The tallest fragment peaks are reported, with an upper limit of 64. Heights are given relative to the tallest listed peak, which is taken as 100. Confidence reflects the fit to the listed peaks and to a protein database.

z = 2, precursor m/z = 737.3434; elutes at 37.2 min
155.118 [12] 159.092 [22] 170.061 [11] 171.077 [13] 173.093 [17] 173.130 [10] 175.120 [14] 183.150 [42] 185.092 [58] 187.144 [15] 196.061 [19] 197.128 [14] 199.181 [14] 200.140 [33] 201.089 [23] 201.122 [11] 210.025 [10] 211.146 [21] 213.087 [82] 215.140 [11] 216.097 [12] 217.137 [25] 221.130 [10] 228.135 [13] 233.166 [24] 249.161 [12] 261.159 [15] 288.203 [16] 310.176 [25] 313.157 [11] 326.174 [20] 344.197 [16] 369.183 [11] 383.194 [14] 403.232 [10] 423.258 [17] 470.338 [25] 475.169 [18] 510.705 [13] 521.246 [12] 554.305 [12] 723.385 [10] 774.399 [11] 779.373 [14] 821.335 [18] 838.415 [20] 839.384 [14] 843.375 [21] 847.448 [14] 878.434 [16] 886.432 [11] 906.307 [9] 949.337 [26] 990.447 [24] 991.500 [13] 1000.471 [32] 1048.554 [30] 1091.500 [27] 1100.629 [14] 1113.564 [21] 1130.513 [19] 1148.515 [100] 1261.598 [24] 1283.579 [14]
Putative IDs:
  DPIGTFC(cam)EMLYK (99%)
Mods: carbamidomethylation on C7 | Calculated monoisotopic mass: 1472.6680 Da | Matched intensity: 34% | Bonds covered: 8 of 11 | Neutral mass: 1472.672 Da | Stretches of unproven order: D1-P2, C7-E8, Y11-K12
Peak annotations:
185.092 → a2
213.087 → b2
310.176 → y2
326.174 → b3
383.194 → b4
423.258 → y3
554.305 → y4
843.375 → y6
990.447 → y7
1091.500 → y8
1130.513 → y9-H2O
1148.515 → y9
1261.598 → y10

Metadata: Sample conditions: organism: Plasmodium falciparum; strain: NF54; extract: streptavidin pull-down of biotinylated proteins; method: nanoLC-MS/MS Orbitrap Exploris 480 DDA positive mode. Protease used: trypsin. How were the ions fragmented? By HCD.